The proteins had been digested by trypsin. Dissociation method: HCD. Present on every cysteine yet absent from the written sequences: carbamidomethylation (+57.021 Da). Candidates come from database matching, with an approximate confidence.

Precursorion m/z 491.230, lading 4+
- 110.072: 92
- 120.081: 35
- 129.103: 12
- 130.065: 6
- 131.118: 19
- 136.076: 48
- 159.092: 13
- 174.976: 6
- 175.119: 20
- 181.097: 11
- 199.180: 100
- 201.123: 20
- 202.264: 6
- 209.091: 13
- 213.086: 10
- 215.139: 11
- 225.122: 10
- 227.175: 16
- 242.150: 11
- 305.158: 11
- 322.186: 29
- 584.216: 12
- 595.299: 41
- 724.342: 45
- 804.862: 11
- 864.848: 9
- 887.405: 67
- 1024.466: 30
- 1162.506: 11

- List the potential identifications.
  LLQPDM(ox)SHHYESWFR
Probability: 99%

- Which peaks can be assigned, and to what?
  175.119	y1
322.186	y2
595.299	y4
724.342	y5
887.405	y6
1024.466	y7
227.175	b2
305.158	y2-NH3
199.180	a2
213.086	internal PD
242.150	internal LQ
584.216	internal PDM(ox)SH
110.072	immonium H
120.081	immonium F
136.076	immonium Y
159.092	immonium W

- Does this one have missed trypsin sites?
  None.

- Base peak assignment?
  m/z 199.180 is due to a2, that is, the first 2 residues (LL), charge 1+, minus CO.

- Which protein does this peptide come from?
  Transcription factor Sp6 (SP6, Q3SY56), residues 95 to 109.